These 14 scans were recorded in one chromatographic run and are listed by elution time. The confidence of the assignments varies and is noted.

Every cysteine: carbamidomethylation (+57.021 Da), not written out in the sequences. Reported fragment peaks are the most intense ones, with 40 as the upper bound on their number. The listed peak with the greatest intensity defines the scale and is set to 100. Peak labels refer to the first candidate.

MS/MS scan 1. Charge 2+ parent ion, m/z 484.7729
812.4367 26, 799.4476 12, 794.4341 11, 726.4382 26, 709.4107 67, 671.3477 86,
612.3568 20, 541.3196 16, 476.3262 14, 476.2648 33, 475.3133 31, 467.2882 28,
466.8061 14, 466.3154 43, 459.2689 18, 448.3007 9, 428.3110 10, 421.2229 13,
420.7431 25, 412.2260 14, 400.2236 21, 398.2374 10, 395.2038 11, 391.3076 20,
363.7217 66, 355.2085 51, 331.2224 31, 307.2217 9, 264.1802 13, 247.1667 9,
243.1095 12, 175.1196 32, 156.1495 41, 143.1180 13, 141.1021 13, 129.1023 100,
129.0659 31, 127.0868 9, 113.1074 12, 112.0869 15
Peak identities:
* 175.1196 = y1
* 331.2224 = y2
* 726.4382 = y6
* 363.7217 = y6++
* 420.7431 = y7++
* 129.0659 = b2
* 243.1095 = b3
* 794.4341 = b8
* 541.3196 = y4-NH3
* 612.3568 = y5-NH3
* 709.4107 = y6-NH3
* 355.2085 = y6-NH3++
* 412.2260 = y7-NH3++
* 476.2648 = parent-NH3++
* 112.0869 = imm R-NH3
Likeliest peptide: AGNPANLRR [tentative, 50%] / GANPALRNR [doubtful, 25%]
Another sequence also explains some of the peaks.
Precursor neutral mass: 967.531 Da

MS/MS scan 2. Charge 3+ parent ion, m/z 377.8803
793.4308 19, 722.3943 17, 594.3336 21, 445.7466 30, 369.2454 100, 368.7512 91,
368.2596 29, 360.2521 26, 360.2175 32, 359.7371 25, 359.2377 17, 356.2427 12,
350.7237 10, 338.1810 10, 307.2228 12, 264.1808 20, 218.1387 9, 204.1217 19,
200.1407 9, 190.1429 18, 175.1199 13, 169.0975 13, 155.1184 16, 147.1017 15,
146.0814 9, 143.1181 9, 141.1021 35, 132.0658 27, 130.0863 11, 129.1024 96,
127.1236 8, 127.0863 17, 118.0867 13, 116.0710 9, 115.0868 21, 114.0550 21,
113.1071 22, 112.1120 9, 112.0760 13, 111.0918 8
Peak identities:
* 175.1199 = y1
* 338.1810 = y2
* 594.3336 = y5
* 722.3943 = y6
* 793.4308 = y7
* 445.7466 = y8++
* 114.0550 = b1
Likeliest peptide: [Acetyl]-AKPAQGAKYR [fairly confident, 90%]
PTMs: acetylation on the N-terminus
Molecular formula: C50H82N16O14
Precursor mass error: -0.5 ppm
Share of listed intensity explained: 14%
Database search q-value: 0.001
Precursor neutral mass: 1130.619 Da

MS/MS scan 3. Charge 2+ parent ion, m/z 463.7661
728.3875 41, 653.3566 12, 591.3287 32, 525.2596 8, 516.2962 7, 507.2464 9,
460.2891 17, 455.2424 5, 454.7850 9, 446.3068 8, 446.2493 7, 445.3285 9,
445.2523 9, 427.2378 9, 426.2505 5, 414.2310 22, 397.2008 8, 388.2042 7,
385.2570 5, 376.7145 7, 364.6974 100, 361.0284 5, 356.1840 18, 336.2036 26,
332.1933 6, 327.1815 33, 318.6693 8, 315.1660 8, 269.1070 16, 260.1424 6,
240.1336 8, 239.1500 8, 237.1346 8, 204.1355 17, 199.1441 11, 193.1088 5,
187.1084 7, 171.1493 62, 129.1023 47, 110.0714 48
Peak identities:
* 204.1355 = y2
* 332.1933 = y3
* 460.2891 = y4
* 591.3287 = y5
* 728.3875 = y6
* 364.6974 = y6++
* 414.2310 = y7++
* 199.1441 = b2
* 336.2036 = b3
* 426.2505 = b7++
* 187.1084 = y2-NH3
* 315.1660 = y3-NH3
* 356.1840 = y6-NH3++
* 171.1493 = a2
* 237.1346 = VH internal
* 260.1424 = MK internal
* 269.1070 = HM internal
* 385.2570 = KQK internal
* 388.2042 = MKQ internal
* 397.2008 = HMK internal
* 516.2962 = MKQK internal
* 525.2596 = HMKQ internal
* 110.0714 = imm H
Likeliest peptide: VVHMKQKG [confident, 99%]
PTMs: none
Molecular formula: C40H71N13O10S
Precursor mass error: +1.0 ppm
Share of listed intensity explained: 71%
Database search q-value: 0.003
Precursor neutral mass: 925.518 Da

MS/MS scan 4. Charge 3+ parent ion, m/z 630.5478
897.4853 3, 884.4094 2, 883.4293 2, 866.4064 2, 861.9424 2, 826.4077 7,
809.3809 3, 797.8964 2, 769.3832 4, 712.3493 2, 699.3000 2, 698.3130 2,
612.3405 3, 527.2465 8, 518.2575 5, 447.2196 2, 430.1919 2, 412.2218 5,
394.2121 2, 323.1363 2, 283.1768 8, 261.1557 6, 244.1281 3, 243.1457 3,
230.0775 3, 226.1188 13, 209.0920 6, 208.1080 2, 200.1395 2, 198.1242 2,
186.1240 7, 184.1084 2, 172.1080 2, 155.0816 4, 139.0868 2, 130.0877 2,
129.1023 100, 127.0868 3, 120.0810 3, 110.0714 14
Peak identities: -
Likeliest peptide: no peptide assigned
Precursor neutral mass: 1888.622 Da

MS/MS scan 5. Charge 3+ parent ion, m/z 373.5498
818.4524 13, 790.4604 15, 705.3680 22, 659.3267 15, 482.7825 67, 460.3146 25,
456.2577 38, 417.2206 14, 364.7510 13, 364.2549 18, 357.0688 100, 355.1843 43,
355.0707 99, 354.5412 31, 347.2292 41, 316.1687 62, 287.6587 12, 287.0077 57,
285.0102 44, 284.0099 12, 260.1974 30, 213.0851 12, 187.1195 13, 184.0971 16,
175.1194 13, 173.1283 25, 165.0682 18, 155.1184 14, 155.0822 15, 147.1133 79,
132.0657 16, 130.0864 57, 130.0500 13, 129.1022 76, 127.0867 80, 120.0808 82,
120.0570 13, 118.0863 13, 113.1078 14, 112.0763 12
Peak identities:
* 147.1133 = y1
* 260.1974 = y2
* 347.2292 = y3
* 460.3146 = y4
* 482.7825 = y8++
* 354.5412 = y9+++
* 155.0822 = b2
* 659.3267 = b6
* 129.1022 = y1-H2O
* 130.0864 = y1-NH3
* 127.0867 = a2
* 120.0808 = imm F
Likeliest peptide: GPNRSFLSLK [confident, 98%]
PTMs: none
Molecular formula: C50H83N15O14
Precursor mass error: +2.8 ppm
Share of listed intensity explained: 44%
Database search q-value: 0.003
Precursor neutral mass: 1117.628 Da

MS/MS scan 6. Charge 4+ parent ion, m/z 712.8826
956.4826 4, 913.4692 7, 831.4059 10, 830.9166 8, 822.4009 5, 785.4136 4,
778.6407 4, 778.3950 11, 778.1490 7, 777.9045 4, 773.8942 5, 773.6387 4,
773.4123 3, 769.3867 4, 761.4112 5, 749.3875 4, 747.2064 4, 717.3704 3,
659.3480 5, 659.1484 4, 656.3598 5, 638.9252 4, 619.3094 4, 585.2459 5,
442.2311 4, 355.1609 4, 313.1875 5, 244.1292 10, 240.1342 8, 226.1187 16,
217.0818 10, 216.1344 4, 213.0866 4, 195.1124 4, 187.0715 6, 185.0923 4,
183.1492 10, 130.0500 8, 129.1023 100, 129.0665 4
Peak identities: -
Likeliest peptide: no peptide assigned
Precursor neutral mass: 2847.501 Da

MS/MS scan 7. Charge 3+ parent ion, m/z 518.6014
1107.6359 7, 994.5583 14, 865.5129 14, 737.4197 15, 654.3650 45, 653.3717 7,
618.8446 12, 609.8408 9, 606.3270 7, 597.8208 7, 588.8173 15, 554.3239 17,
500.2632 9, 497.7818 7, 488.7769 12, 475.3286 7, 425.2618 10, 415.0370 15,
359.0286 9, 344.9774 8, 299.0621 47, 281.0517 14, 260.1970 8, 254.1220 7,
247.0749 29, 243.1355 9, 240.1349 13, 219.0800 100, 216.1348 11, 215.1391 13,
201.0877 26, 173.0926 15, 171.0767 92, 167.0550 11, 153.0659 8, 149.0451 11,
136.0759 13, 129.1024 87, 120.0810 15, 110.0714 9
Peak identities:
* 260.1970 = y2
* 475.3286 = y4
* 737.4197 = y6
* 865.5129 = y7
* 994.5583 = y8
* 497.7818 = y8++
* 1107.6359 = y9
* 554.3239 = y9++
* 618.8446 = y10++
* 654.3650 = y11++
* 247.0749 = b2
* 488.7769 = y8-H2O++
* 609.8408 = y10-H2O++
* 219.0800 = a2
* 120.0810 = imm F
Likeliest peptide: DMAEIEKFDKSKL [confident, 99%]
PTMs: none
Molecular formula: C68H112N16O23S
Precursor mass error: +1.1 ppm
Share of listed intensity explained: 40%
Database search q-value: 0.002
Precursor neutral mass: 1552.782 Da

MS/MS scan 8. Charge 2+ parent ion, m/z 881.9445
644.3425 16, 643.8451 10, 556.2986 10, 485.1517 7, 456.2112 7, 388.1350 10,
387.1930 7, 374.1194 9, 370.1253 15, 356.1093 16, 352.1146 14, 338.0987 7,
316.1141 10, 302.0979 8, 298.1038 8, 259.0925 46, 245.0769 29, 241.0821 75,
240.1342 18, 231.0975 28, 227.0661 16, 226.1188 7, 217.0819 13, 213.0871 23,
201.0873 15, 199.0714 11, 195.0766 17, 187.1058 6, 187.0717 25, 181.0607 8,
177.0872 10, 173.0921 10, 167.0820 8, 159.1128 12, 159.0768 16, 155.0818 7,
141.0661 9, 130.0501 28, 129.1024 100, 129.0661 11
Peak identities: -
Likeliest peptide: unassigned
Precursor neutral mass: 1761.874 Da

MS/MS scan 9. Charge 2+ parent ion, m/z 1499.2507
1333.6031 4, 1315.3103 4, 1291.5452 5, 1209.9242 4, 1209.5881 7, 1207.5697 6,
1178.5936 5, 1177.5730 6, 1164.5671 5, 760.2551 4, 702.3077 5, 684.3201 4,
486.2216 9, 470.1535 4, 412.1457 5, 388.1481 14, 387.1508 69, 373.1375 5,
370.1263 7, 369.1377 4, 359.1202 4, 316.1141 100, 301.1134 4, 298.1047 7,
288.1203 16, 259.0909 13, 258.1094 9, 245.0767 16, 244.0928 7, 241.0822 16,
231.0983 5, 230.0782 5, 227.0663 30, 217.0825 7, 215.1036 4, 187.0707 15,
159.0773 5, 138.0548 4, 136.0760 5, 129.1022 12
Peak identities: -
Likeliest peptide: unknown
Precursor neutral mass: 2996.487 Da

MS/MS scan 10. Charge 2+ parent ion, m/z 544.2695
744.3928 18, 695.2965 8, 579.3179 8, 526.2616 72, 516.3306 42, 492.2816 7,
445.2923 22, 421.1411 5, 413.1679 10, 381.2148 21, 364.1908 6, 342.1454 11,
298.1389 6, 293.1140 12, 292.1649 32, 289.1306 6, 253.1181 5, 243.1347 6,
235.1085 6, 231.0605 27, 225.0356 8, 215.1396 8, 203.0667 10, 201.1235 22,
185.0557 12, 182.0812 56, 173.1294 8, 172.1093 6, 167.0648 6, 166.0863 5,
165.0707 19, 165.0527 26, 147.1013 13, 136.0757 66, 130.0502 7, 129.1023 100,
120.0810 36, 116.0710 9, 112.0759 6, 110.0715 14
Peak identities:
* 166.0863 = y1
* 253.1181 = y2
* 381.2148 = y3
* 744.3928 = y6
* 231.0605 = b2
* 235.1085 = y2-H2O
* 364.1908 = y3-NH3
* 526.2616 = y4-H2O
* 413.1679 = b4-H2O
* 203.0667 = a2
* 492.2816 = SLYK internal
* 120.0810 = imm F
* 136.0757 = imm Y
Likeliest peptide: DDISLYKSF [fairly confident, 95%]
PTMs: none
Molecular formula: C50H74N10O17
Precursor mass error: +1.0 ppm
Share of listed intensity explained: 38%
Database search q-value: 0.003
Precursor neutral mass: 1086.524 Da

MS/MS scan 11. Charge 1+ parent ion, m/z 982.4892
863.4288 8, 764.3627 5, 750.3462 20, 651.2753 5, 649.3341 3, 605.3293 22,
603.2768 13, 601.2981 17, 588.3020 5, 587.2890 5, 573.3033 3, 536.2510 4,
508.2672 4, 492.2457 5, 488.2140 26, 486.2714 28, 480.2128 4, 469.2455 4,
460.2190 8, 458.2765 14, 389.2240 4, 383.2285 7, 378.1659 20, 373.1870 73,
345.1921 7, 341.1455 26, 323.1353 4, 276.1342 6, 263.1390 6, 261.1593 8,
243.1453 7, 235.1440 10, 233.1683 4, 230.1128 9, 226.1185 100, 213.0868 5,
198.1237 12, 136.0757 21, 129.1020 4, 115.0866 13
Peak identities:
* 605.3293 = y5
* 263.1390 = b2
* 378.1659 = b3
* 603.2768 = b5
* 750.3462 = b6
* 863.4288 = b7
* 588.3020 = y5-NH3
* 235.1440 = a2
* 341.1455 = DPQ internal
* 373.1870 = PQF internal
* 486.2714 = PQFL internal
* 488.2140 = DPQF internal
* 136.0757 = imm Y
Likeliest peptide: YVDPQFLT [fairly confident, 90%]
PTMs: none
Molecular formula: C47H67N9O14
Precursor mass error: +1.2 ppm
Share of listed intensity explained: 51%
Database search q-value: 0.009
Precursor neutral mass: 981.482 Da

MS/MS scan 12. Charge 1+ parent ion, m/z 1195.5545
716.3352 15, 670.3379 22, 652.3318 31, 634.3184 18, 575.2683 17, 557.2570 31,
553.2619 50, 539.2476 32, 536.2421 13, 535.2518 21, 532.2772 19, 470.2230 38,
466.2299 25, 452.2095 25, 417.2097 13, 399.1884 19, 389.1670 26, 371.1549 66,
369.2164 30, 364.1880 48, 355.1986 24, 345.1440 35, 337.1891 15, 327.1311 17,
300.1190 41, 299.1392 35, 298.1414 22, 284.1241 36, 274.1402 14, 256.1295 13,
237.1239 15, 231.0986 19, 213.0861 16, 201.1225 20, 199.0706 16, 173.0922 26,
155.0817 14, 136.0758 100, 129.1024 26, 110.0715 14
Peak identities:
* 345.1440 = y2
* 173.0922 = b2
* 389.1670 = b4
* 575.2683 = b6
* 327.1311 = y2-H2O
* 470.2230 = b5-H2O
* 557.2570 = b6-H2O
* 670.3379 = b7-H2O
* 274.1402 = a3
* 364.1880 = SLY internal
* 136.0758 = imm Y
Likeliest peptide: ATESVSLYYY [fairly confident, 90%]
PTMs: none
Molecular formula: C56H78N10O19
Precursor mass error: +2.3 ppm
Share of listed intensity explained: 35%
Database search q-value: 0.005
Precursor neutral mass: 1194.547 Da

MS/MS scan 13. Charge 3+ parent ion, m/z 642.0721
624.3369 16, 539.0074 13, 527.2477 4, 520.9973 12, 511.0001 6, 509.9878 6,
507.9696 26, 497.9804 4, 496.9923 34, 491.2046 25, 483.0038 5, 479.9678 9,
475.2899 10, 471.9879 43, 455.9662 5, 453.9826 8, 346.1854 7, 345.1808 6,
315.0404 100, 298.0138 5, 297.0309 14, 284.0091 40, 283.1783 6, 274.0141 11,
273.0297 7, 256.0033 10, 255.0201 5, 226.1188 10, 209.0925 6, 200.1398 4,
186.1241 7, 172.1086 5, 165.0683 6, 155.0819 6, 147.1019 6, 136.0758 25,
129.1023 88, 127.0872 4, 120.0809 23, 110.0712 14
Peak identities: -
Likeliest peptide: unidentified
Precursor neutral mass: 1923.194 Da

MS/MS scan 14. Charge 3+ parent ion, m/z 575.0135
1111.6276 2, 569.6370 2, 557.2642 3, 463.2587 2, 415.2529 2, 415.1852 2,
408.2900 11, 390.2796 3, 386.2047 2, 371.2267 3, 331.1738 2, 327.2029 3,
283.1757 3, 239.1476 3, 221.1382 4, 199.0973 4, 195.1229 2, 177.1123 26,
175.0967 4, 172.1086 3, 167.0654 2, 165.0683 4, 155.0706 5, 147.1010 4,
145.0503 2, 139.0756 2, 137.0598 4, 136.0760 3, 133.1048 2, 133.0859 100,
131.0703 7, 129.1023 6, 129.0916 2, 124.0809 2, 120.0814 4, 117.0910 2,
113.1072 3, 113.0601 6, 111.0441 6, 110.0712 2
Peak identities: -
Likeliest peptide: unidentified
Precursor neutral mass: 1722.019 Da

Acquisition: The sample was obtained from Homo sapiens. Sample conditions: strain: BT245; material: cells; genotype: H3K27M knockout (mutant H3F3A allele disrupted); health: diffuse midline glioma, H3K27-altered; treatment: untreated; medium: tumour stem medium; extract: HLA class I immunoprecipitation (W6/32). No digest: the peptides were measured without adding a protease. How were the spectra acquired? On Orbitrap Exploris 480, using HCD.